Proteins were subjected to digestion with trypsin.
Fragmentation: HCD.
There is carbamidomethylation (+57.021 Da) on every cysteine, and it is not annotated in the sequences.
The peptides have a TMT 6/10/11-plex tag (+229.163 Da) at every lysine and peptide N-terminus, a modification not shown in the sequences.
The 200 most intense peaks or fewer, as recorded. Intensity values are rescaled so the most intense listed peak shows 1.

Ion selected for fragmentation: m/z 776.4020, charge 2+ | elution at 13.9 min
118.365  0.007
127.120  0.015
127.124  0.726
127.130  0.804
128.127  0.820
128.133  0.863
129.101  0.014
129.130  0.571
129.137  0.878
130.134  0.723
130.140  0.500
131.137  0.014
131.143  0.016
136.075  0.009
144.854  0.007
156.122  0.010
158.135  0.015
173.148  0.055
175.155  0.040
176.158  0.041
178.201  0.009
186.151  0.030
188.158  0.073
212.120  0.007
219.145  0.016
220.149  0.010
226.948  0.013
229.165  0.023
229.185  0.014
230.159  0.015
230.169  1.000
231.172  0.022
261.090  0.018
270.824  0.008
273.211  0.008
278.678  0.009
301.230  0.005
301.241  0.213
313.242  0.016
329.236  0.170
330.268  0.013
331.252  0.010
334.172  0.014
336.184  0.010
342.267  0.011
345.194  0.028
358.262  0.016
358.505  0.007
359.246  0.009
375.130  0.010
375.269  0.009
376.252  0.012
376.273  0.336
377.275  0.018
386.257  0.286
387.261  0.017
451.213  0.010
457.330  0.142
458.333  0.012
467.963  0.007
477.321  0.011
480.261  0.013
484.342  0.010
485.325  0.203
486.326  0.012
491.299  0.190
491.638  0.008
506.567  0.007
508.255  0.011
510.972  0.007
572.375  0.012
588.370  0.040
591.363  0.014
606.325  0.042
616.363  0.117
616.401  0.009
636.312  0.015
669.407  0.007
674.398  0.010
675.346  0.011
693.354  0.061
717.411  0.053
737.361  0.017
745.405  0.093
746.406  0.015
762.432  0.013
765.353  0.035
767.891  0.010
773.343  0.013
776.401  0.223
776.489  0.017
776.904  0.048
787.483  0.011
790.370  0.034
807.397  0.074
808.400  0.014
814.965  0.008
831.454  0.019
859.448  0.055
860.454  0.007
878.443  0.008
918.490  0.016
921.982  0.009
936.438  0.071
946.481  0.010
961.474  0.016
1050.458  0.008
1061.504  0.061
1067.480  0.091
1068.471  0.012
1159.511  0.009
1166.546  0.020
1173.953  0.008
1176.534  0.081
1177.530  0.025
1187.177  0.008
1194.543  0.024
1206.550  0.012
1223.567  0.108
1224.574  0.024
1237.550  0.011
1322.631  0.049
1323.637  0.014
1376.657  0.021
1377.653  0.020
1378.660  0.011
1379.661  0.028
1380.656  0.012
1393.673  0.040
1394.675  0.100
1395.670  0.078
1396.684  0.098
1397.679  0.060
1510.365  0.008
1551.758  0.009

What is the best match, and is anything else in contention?
VGVMENSDDK, probability 0.99

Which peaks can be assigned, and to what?
127.12 → tag reporter
127.12 → tag reporter
127.13 → tag reporter
128.13 → tag reporter
128.13 → tag reporter
129.13 → tag reporter
129.14 → tag reporter
130.13 → tag reporter
130.14 → tag reporter
131.14 → tag reporter
131.14 → tag reporter
230.17 → intact tag
231.17 → intact tag isotope
261.09 → internal ME
301.24 → a1+
329.24 → b1+
358.26 → a2+
359.25 → y1-NH3+
375.13 → internal MEN
376.27 → y1+
377.28 → y1+ isotope
386.26 → b2+
387.26 → b2+ isotope
457.33 → a3+
458.33 → a3+ isotope
485.33 → b3+
486.33 → b3+ isotope
491.30 → y2+
588.37 → a4+
606.33 → y3+
616.36 → b4+
675.35 → y4-H2O+
693.35 → y4+
717.41 → a5+
745.41 → b5+
746.41 → b5+ isotope
767.89 → precursor-NH3++
776.40 → precursor++
776.90 → precursor++ isotope
790.37 → y5-NH3+
807.40 → y5+
808.40 → y5+ isotope
831.45 → a6+
859.45 → b6+
860.45 → b6+ isotope
918.49 → a7+
936.44 → y6+
946.48 → b7+
1050.46 → y7-NH3+
1061.50 → b8+
1067.48 → y7+
1159.51 → b9-NH3+
1166.55 → y8+
1176.53 → b9+
1177.53 → b9+ isotope
1206.55 → y9-NH3+
1223.57 → y9+
1224.57 → y9+ isotope